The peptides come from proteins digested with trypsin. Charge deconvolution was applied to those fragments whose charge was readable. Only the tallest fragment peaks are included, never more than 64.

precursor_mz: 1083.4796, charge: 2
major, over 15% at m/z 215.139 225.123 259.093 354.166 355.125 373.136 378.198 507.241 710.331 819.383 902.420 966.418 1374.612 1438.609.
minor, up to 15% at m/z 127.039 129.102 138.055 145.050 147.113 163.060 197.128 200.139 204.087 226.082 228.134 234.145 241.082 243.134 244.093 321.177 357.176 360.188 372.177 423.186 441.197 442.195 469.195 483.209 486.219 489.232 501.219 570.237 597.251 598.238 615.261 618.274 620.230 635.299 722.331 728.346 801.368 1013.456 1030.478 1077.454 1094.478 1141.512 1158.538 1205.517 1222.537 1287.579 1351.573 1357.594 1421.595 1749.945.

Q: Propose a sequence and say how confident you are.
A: EIEENISEQQM[Oxidation]PSQEGSSK, 99%

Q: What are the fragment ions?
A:
147.113: y1
234.145: y2
321.177: y3
378.198: y4
507.241: y5
635.299: y6
722.331: y7
819.383: y8
966.418: y9
1094.478: y10
1222.537: y11
1351.573: y12
1438.609: y13
243.134: b2
372.177: b3
501.219: b4
615.261: b5
728.346: b6
129.102: y1-H2O
360.188: y4-H2O
489.232: y5-H2O
618.274: y6-NH3
801.368: y8-H2O
902.420: y9-CH4SO
1030.478: y10-CH4SO
1077.454: y10-NH3
1158.538: y11-CH4SO
1205.517: y11-NH3
1287.579: y12-CH4SO
1374.612: y13-CH4SO
1421.595: y13-NH3
225.123: b2-H2O
354.166: b3-H2O
483.209: b4-H2O
597.251: b5-H2O
598.238: b5-NH3
710.331: b6-H2O
215.139: a2
200.139: internal-NI-CO
226.082: internal-EN-H2O
228.134: internal-NI
241.082: internal-EE-H2O
244.093: internal-EN
259.093: internal-EE
355.125: internal-EEN-H2O
357.176: internal-ENI
373.136: internal-EEN
442.195: internal-PSQE
486.219: internal-IEEN

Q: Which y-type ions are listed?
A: y1, y2, y3, y4, y5, y6, y7, y8, y9, y10, y11, y12 and y13.

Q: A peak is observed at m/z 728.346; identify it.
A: The ion observed at m/z 728.346 is b6. It represents the first 6 residues (EIEENI), charge 1+.